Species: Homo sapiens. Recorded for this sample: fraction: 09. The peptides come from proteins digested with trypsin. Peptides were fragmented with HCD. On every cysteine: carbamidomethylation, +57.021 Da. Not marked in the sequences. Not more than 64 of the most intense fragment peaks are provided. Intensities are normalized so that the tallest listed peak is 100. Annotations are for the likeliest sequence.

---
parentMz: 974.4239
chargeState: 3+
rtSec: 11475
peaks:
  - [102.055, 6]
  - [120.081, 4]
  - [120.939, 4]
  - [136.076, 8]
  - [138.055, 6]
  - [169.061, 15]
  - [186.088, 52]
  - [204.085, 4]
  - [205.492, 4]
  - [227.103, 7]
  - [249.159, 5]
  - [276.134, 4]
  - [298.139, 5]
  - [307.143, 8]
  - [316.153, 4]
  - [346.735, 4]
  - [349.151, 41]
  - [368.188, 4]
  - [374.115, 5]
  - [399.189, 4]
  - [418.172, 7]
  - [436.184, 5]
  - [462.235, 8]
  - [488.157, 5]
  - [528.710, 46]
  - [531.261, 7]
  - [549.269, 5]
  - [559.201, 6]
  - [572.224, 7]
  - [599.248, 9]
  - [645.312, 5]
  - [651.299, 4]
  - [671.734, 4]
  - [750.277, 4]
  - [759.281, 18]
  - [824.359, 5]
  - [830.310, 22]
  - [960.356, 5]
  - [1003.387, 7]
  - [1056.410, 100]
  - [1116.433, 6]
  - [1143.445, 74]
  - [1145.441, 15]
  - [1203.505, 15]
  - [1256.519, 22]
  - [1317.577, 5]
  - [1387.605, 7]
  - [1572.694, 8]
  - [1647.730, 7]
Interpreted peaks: 307.143 (y2), 436.184 (y3), 599.248 (y4), 759.281 (y5), 830.310 (y6), 1056.410 (y8), 528.710 (y8²⁺), 1143.445 (y9), 572.224 (y9²⁺), 1256.519 (y10), 186.088 (b2), 349.151 (b3), 462.235 (b4), 549.269 (b5), 418.172 (y3-H2O), 169.061 (b2-NH3), 531.261 (b5-H2O), 227.103 (internal PE), 298.139 (internal PEA), 750.277 (internal PEACYE), 102.055 (imm. E), 136.076 (imm. Y)
First choice: GQYLSLDTEVDEENALSPEACYECK via the M+1 peak [70%]; or GQYLSLDTEVDEEN(+0.98)ALSPEACYECK [20%]
The extra dalton could be deamidation or an isotope peak.
Protein: Fibrillin-2 (FBN2, P35556)
Protein's organism: Homo sapiens
Observed mass: 2920.250 Da (M+1 peak)